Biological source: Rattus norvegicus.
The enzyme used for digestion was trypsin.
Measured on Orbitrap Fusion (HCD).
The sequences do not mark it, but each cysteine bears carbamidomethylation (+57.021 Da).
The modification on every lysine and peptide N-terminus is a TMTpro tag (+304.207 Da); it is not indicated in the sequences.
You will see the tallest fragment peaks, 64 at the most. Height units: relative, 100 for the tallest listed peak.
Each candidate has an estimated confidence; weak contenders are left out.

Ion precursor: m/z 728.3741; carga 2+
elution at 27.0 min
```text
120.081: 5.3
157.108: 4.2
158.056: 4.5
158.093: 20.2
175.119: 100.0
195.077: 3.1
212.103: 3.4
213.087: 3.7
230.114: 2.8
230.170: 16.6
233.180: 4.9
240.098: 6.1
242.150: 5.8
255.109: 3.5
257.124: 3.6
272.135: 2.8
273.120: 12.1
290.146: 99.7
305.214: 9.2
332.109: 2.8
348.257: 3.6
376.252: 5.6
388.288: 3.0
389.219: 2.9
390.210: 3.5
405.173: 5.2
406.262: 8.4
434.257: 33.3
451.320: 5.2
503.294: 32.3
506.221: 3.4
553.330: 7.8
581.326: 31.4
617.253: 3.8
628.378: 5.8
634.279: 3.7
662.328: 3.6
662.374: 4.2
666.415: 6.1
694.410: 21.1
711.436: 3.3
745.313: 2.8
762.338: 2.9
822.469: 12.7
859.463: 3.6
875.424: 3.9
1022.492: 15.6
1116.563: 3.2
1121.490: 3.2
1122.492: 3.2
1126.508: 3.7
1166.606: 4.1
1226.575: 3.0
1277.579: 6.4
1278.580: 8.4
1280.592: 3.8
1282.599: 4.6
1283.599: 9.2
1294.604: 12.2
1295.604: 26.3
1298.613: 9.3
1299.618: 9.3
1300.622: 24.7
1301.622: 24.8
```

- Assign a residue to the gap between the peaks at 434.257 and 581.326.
  Taking the difference yields 147.069, in agreement with phenylalanine (F), residue mass 147.068.

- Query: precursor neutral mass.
  1454.734 Da = 2 × (m/z − 1.00728).

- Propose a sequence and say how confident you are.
  EFLQQTDDR [99%]

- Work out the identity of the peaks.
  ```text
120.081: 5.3 imm. F
157.108: 4.2 y1-18
158.056: 4.5 ?
158.093: 20.2 y1-17
175.119: 100.0 y1
195.077: 3.1 ?
212.103: 3.4 internal QT-18
213.087: 3.7 ?
230.114: 2.8 internal QT
230.170: 16.6 ?
233.180: 4.9 ?
240.098: 6.1 ?
242.150: 5.8 internal LQ
255.109: 3.5 ?
257.124: 3.6 internal QQ
272.135: 2.8 y2-18
273.120: 12.1 y2-17
290.146: 99.7 y2
305.214: 9.2 intact tag
332.109: 2.8 internal TDD
348.257: 3.6 ?
376.252: 5.6 ?
388.288: 3.0 ?
389.219: 2.9 internal FLQ
390.210: 3.5 ?
405.173: 5.2 y3
406.262: 8.4 a1
434.257: 33.3 b1
451.320: 5.2 ?
503.294: 32.3 ?
506.221: 3.4 y4
553.330: 7.8 a2
581.326: 31.4 b2
617.253: 3.8 y5-17
628.378: 5.8 ?
634.279: 3.7 y5
662.328: 3.6 ?
662.374: 4.2 ?
666.415: 6.1 a3
694.410: 21.1 b3
711.436: 3.3 ?
745.313: 2.8 y6-17
762.338: 2.9 y6
822.469: 12.7 b4
859.463: 3.6 ?
875.424: 3.9 y7
1022.492: 15.6 y8
1116.563: 3.2 ?
1121.490: 3.2 ?
1122.492: 3.2 ?
1126.508: 3.7 ?
1166.606: 4.1 b7
1226.575: 3.0 ?
1277.579: 6.4 ?
1278.580: 8.4 ?
1280.592: 3.8 ?
1282.599: 4.6 ?
1283.599: 9.2 ?
1294.604: 12.2 ?
1295.604: 26.3 ?
1298.613: 9.3 ?
1299.618: 9.3 ?
1300.622: 24.7 ?
1301.622: 24.8 ?
```
Another precursor seems to contribute: AKEEQELQDIQSR/3 at m/z 728.07, with y3 390.21, y4 503.29, y7 859.46, y9 1116.56